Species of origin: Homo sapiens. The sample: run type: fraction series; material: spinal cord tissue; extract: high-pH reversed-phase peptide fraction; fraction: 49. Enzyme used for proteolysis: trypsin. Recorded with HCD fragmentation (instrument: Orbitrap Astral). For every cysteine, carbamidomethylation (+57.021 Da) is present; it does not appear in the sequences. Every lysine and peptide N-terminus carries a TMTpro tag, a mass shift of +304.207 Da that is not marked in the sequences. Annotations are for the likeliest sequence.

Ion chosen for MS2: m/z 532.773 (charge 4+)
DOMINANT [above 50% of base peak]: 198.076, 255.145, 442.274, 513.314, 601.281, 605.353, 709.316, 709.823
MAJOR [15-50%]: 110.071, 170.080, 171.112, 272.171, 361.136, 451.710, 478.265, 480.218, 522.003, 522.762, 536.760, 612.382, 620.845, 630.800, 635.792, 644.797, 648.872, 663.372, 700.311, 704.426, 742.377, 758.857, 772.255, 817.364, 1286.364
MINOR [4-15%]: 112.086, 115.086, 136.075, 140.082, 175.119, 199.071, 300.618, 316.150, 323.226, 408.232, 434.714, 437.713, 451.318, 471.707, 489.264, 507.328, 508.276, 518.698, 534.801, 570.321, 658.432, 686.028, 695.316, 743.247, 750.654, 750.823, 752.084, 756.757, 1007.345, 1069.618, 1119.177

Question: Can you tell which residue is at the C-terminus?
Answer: R (arginine).

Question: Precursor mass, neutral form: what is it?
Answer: The expression (m/z − 1.00728) × 4 evaluates to 2127.063 Da.

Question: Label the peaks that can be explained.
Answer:
175.119 → y1+ +R
272.171 → y2+ +P
442.274 → y4+ +GI
513.314 → y5+ +A
612.382 → y6+ +V
742.377 → b4+
451.710 → b5++ +C
480.218 → b6++ +G
536.760 → b7++ +I
601.281 → b8++ +E
644.797 → b9++ +S
709.316 → b10++ +E
758.857 → b11++ +V
255.145 → y2-NH3+
471.707 → b6-NH3++
635.792 → b9-H2O++
700.311 → b10-H2O++
171.112 → int GI
316.150 → int SEV
110.071 → imm H
112.086 → imm R-NH3
709.823 → b10++ M+1

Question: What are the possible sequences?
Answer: {"GQDHCGIESEVVAGIPR": 0.99}

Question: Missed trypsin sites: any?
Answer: None present.